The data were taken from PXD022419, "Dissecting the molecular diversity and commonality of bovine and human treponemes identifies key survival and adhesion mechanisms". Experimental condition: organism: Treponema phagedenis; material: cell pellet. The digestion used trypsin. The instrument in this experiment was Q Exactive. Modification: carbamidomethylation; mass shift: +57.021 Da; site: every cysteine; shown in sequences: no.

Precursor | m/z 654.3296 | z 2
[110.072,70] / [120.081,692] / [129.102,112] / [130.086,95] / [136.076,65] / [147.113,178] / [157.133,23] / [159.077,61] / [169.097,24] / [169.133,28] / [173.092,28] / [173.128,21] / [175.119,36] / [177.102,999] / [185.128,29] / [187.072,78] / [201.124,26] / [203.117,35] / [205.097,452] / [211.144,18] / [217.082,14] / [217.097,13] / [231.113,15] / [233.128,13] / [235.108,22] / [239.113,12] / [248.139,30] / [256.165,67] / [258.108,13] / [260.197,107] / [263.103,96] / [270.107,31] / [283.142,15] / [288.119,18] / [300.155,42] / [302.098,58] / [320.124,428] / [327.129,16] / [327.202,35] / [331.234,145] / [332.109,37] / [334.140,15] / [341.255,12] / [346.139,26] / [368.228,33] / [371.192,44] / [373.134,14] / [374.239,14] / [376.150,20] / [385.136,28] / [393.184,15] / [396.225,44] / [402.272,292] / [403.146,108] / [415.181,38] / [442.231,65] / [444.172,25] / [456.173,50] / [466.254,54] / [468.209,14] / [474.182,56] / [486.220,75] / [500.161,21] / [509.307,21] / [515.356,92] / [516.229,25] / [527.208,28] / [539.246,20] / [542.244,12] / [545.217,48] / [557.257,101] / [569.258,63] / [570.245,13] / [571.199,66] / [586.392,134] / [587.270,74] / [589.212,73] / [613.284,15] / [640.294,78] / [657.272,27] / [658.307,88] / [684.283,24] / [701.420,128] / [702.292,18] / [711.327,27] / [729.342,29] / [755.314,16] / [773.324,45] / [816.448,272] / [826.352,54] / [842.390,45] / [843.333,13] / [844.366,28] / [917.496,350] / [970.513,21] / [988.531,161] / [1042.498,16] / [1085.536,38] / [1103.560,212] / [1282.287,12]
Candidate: GFDATDDAIAAIK
Confidence in the match: high, 99%
Other possibilities: n/a
PTMs: none
Error: +3.2 ppm
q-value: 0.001
Neutral mass: 1306.645 Da
Termini: one end was not made by the enzyme
Order taken from the database: G1-F2
Fragment matches: 147.113 (y1) | 260.197 (y2) | 331.234 (y3) | 402.272 (y4) | 515.356 (y5) | 586.392 (y6) | 701.420 (y7) | 816.448 (y8) | 917.496 (y9) | 988.531 (y10) | 1103.560 (y11) | 205.097 (b2) | 320.124 (b3) | 129.102 (y1-H2O) | 130.086 (y1-NH3) | 970.513 (y10-H2O) | 177.102 (a2) | 157.133 (internal-AI-CO) | 159.077 (internal-DA-CO) | 173.092 (internal-AT) | 185.128 (internal-AI) | 187.072 (internal-DA) | 217.082 (internal-TD) | 235.108 (internal-FD-CO) | 256.165 (internal-AIA) | 263.103 (internal-FD) | 270.107 (internal-DAT-H2O) | 288.119 (internal-DAT) | 300.155 (internal-DAI) | 302.098 (internal-DDA) | 327.202 (internal-AIAA) | 332.109 (internal-TDD) | 334.140 (internal-FDA) | 371.192 (internal-DAIA) | 403.146 (internal-DATD) | 415.181 (internal-DDAI) | 120.081 (imm(F))